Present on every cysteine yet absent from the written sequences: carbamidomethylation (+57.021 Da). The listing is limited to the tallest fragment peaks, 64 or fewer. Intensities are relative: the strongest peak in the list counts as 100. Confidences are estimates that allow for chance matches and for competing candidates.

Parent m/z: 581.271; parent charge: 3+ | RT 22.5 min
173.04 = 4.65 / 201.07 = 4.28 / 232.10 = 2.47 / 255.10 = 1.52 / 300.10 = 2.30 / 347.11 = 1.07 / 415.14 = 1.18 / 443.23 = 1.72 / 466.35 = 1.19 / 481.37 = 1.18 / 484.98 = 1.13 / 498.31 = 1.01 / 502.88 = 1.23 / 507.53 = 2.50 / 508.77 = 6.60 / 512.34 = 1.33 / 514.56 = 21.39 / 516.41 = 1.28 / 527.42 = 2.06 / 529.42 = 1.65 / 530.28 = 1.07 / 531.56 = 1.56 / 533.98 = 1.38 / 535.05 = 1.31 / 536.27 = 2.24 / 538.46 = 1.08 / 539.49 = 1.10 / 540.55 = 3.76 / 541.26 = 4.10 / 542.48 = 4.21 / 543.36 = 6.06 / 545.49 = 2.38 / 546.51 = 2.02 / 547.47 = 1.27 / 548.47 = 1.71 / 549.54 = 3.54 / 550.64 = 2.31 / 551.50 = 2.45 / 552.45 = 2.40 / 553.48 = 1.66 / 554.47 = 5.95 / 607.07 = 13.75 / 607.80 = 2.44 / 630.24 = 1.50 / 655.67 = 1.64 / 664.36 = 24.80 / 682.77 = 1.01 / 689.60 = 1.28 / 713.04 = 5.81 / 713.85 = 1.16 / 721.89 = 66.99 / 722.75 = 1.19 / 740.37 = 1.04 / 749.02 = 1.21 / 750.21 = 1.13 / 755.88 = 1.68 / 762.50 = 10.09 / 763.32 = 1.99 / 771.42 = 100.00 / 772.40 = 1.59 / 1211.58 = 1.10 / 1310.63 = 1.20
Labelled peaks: 232.10 (y2); 507.53 (y9²⁺); 543.36 (y10²⁺); 607.07 (y12²⁺); 664.36 (y13²⁺); 721.89 (y14²⁺); 771.42 (y15²⁺); 514.56 (y15³⁺); 201.07 (b2); 300.10 (b3); 541.26 (b11²⁺); 762.50 (y15-H2O²⁺); 173.04 (a2)
Ranking: {"SLVDNGAATDHADKN(deam)GR": "95%"}
Mods: deamidation on N15; Elemental formula: C69H112N24O29; Calculated monoisotopic mass: 1740.8027 Da; Bonds covered: 8 of 16; Order taken from the database: S1-L2, G6-A7, T9-H11, A12-N15, G16-R17

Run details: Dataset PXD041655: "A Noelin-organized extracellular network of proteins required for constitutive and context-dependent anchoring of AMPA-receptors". Species listed for the study: Mus musculus and Rattus norvegicus. Conditions of this sample: method: Orbitrap Elite, nanoLC-MS/MS, CID top-10, positive; genotype: wild type; treatment: affinity purification with anti-GluA1-4 antibody mix. Digestion protease: trypsin. The fragments were produced by CID. Expect fragment mass errors of up to 0.5 m/z.